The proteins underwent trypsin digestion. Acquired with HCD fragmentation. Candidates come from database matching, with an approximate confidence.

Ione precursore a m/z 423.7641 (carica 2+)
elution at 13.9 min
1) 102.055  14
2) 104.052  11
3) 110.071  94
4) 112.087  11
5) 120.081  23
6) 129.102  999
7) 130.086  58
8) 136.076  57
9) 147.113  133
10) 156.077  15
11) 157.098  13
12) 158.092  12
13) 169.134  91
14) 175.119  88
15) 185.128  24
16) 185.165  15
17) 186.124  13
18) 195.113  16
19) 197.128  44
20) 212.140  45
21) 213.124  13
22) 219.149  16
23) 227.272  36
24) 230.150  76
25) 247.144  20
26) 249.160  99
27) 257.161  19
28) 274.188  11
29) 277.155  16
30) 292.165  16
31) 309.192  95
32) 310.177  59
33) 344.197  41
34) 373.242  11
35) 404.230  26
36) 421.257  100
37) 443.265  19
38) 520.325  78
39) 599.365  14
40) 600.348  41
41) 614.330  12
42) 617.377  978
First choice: TKPVFVR, confident, 99%
Modified residues: none
Elemental formula: C40H67N11O9
Calculated monoisotopic mass: 845.5123 Da
Precursor neutral mass: 845.514 Da
Specificity: one end was not made by the enzyme
Residues the ladder does not order: none
Ion assignments:
y5+: 617.377
y3+: 421.257
y5++: 309.192
internal PV-CO: 169.134
y1+: 175.119
y4+: 520.325
b2+: 230.150
b3-NH3+: 310.177
b2-H2O+: 212.140
internal PV: 197.128
internal PVF: 344.197
y5-NH3+: 600.348
y3-NH3+: 404.230
imm(F): 120.081
internal VF: 247.144
internal PVFV: 443.265
y2-NH3+: 257.161
internal VF-CO: 219.149
b2-NH3+: 213.124
y1-NH3+: 158.092
imm(R-NH3): 112.087
y6++: 373.242
y2+: 274.188